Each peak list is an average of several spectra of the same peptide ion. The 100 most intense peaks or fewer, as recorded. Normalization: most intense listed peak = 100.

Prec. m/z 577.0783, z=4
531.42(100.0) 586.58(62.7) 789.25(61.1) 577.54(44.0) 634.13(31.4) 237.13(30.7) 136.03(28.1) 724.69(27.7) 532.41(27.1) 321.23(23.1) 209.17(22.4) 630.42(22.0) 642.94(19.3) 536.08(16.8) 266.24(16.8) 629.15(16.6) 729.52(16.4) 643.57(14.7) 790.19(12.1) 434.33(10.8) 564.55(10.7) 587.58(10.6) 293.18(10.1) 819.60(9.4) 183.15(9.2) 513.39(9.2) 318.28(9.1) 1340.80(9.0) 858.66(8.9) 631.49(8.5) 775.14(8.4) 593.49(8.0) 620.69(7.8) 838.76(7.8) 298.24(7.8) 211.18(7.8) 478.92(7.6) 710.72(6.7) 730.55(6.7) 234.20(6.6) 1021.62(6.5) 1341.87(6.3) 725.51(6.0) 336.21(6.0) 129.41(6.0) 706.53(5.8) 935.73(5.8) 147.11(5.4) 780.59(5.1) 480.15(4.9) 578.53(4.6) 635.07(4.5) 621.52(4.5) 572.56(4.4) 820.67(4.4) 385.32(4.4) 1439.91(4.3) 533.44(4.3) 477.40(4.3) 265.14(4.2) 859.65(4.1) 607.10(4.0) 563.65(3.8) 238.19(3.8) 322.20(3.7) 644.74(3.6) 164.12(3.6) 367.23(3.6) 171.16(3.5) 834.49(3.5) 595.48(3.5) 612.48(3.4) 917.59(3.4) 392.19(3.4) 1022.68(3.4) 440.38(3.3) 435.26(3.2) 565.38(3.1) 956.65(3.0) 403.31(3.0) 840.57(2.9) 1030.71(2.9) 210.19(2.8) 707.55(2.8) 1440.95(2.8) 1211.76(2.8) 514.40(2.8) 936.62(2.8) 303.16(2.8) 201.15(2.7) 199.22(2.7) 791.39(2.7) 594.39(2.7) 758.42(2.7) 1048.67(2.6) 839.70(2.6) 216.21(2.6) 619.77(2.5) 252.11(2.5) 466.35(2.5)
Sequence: HVVSGILLHNTIYEVVPLSSK
How sure: very high, 99%
Calculated monoisotopic mass: 2304.2842 Da; Residues whose order the peaks leave open: H1-V2, S4-I6
Peak labels: y1 at 147.11; y2 at 234.20; y3 at 321.23; y4 at 434.33; y5 at 531.42; y5(2+) at 266.24; y6 at 630.42; y7 at 729.52; y8 at 858.66; y9 at 1021.62; b2 at 237.13; b3 at 336.21; b6 at 593.49; b7 at 706.53; b8 at 819.60; b9 at 956.65; b10(2+) at 536.08; b11(2+) at 586.58; b12(2+) at 642.94; b13(2+) at 724.69; b14(2+) at 789.25; y2-H2O at 216.21; y5-H2O at 513.39; y6-H2O at 612.48; y8-H2O at 840.57; b3-H2O at 318.28; b12-H2O(2+) at 634.13; a2 at 209.17; imm(Y) at 136.03; y4+i at 435.26; y5+i at 532.41; b6+i at 594.39; y6+i at 631.49; b7+i at 707.55; y7+i at 730.55; b8+i at 820.67; y8+i at 859.65; y9+i at 1022.68

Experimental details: Organism(s): Zea mays. Fragmentation mode: HCD. Expect fragment mass errors of up to 0.5 m/z.